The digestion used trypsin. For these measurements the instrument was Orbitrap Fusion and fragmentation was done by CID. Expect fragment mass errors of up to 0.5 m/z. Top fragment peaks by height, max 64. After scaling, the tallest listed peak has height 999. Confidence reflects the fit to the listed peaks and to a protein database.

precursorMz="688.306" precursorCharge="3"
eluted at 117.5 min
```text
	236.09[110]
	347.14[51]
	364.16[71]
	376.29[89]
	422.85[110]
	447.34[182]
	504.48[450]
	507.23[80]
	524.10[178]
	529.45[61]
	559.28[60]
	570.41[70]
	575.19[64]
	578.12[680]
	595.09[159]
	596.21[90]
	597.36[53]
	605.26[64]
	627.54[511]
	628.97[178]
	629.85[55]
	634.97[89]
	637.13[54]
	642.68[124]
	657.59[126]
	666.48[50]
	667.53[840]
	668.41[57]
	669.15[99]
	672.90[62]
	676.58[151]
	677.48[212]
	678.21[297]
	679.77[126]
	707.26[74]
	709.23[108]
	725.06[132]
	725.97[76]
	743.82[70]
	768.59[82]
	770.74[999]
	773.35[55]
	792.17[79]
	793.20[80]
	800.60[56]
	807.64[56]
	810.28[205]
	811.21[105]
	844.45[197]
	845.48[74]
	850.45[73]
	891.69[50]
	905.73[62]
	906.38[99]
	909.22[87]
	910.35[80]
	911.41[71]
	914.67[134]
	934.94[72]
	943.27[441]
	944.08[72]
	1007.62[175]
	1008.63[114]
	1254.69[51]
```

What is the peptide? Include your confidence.
1. [+229.1629]-NC[+57.0215]TPAAYFVTNAC[+57.0215]QGC[+57.0215], probability 0.99

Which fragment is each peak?
236.09: y2 | 347.14: y3-NH3 | 364.16: y3 | 422.85: b6++ | 507.23: y4-NH3 | 524.10: y4 | 578.12: b8++ | 595.09: y5 | 605.26: b3 | 627.54: b9++ | 678.21: b10++ | 709.23: y6 | 770.74: b12++ | 773.35: b5 | 793.20: y7-NH3 | 810.28: y7 | 811.21: y7 isotope | 844.45: b6 | 845.48: b6 isotope | 850.45: b13++ | 909.22: y8 | 914.67: b14++ | 943.27: b15++ | 1007.62: b7 | 1008.63: b7 isotope

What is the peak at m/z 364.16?
Peak m/z 364.16 -> y3: the last 3 residues (QGC), charge 1+.

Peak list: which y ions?
y2, y3, y4, y5, y6, y7 and y8.